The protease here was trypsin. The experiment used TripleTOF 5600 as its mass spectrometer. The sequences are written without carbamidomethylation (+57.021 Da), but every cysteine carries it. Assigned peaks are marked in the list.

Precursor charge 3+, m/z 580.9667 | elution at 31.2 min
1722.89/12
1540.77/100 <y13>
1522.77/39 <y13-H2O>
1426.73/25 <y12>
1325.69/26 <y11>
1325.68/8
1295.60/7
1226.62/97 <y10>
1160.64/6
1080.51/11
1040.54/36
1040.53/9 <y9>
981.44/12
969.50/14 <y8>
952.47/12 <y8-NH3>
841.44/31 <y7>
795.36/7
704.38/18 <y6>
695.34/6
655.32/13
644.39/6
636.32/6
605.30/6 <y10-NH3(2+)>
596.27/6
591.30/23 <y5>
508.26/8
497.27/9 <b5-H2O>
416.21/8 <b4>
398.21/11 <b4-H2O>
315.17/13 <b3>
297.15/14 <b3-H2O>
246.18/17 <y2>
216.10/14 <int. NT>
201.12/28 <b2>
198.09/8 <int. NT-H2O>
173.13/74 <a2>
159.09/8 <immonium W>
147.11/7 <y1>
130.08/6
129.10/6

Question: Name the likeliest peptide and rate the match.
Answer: SLNTVWAQHLSEEVK
Estimated probability: 99%